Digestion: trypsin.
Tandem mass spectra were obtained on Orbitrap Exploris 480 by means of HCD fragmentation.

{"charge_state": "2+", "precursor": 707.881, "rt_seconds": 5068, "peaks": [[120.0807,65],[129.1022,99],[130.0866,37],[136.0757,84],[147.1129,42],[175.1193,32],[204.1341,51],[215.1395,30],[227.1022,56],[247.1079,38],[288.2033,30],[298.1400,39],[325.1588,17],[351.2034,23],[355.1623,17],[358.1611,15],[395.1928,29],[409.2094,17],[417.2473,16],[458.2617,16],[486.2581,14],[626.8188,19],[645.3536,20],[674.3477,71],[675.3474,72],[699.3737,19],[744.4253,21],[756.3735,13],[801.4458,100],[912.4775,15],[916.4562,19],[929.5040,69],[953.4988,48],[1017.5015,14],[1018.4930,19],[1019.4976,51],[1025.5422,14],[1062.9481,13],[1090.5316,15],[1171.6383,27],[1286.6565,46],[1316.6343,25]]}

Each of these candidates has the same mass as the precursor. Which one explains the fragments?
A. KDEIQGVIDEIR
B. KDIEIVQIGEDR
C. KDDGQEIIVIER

KDEIQGVIDEIR (A).

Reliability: 0.99
Peaks accounted for: 175.1193 y1, 227.1022 b2-NH3, 288.2033 y2, 355.1623 b3-H2O, 358.1611 DEI internal, 417.2473 y3, 458.2617 a4, 486.2581 b4, 645.3536 y5, 699.3737 p-NH3(2+), 744.4253 y6, 801.4458 y7, 912.4775 y8-NH3, 929.5040 y8, 1171.6383 y10, 1286.6565 y11